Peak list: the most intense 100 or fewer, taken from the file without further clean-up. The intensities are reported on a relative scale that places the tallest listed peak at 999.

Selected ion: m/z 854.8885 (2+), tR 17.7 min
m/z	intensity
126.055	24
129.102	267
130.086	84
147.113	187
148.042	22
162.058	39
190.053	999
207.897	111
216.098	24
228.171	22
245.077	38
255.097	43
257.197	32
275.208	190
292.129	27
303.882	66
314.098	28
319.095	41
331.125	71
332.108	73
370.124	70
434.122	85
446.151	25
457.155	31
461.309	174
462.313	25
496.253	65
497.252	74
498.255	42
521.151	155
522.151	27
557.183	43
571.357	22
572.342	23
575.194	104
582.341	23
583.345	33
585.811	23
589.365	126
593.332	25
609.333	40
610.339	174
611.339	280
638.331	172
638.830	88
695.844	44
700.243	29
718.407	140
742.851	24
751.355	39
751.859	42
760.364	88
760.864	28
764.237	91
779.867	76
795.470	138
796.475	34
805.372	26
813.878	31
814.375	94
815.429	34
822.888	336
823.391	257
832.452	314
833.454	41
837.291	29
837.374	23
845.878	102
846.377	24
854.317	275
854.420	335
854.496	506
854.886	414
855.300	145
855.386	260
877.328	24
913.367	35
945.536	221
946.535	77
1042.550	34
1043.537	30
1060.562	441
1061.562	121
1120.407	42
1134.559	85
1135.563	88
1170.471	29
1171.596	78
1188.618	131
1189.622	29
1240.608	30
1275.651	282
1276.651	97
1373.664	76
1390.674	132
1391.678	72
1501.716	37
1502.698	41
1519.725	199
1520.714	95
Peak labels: 147.113 [y1 +K] | 275.208 [y2 +K] | 461.309 [y4 +SV] | 589.365 [y5 +Q] | 718.407 [y6 +E] | 832.452 [y7 +N] | 945.536 [y8 +L] | 1060.562 [y9 +D] | 1188.618 [y10 +Q] | 1275.651 [y11 +S] | 638.331 [y11 2+] | 1390.674 [y12 +D] | 695.844 [y12 2+] | 1519.725 [y13 +E] | 760.364 [y13 2+] | 190.053 [b1 +(ac)-M(ox)] | 319.095 [b2 +E] | 434.122 [b3 +D] | 521.151 [b4 +S] | 764.237 [b6 +QD] | 877.328 [b7 +L] | 1120.407 [b9 +NE] | 129.102 [y1-H2O] | 130.086 [y1-NH3] | 257.197 [y2-H2O] | 571.357 [y5-H2O] | 572.342 [y5-NH3] | 815.429 [y7-NH3] | 1042.550 [y9-H2O] | 1043.537 [y9-NH3] | 1171.596 [y10-NH3] | 585.811 [y10-H2O 2+] | 1373.664 [y12-NH3] | 1501.716 [y13-H2O] | 1502.698 [y13-NH3] | 751.355 [y13-H2O 2+] | 255.097 [b2-CH4SO] | 370.124 [b3-CH4SO] | 457.155 [b4-CH4SO] | 700.243 [b6-CH4SO] | 162.058 [a1] | 822.888 [p-CH4SO 2+] | 845.878 [p-H2O 2+] | 854.886 [p 2+] | 216.098 [internal SQ] | 228.171 [internal VK] | 245.077 [internal ED] | 314.098 [internal EDS-H2O] | 331.125 [internal DSQ] | 332.108 [internal EDS] | 446.151 [internal DSQD] | 462.313 [y4 13C] | 522.151 [b4 13C] | 638.830 [y11 2+ 13C] | 751.859 [y13-H2O 2+ 13C] | 760.864 [y13 2+ 13C] | 823.391 [p-CH4SO 2+ 13C] | 833.454 [y7 13C] | 846.377 [p-H2O 2+ 13C] | 855.386 [p 2+ 13C] | 946.535 [y8 13C] | 1061.562 [y9 13C] | 1189.622 [y10 13C] | 1276.651 [y11 13C] | 1391.678 [y12 13C]
Proposed sequence: (ac)-M(ox)EDSQDLNEQSVKK
Posterior probability: 99%
Alternatives: none close
Mods: acetylation on the N-terminus and oxidation on M1
Formula: C68H113N19O30S
Calculated mass: 1707.7621 Da
Error: +0.2 ppm
Explained intensity: 70%
Source protein: Protein phosphatase EYA4 (EYA4, O95677)
Organism: Homo sapiens
Stretches of unproven order: S11-V12

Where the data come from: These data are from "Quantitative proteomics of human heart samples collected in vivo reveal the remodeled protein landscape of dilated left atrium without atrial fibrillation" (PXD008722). The sample comes from Homo sapiens. Experimental condition: material: right atrium biopsy; clinical group: mitral valve regurgitation; fraction: 6. Proteolytic enzyme: trypsin. MS/MS on Q Exactive, fragmentation by HCD.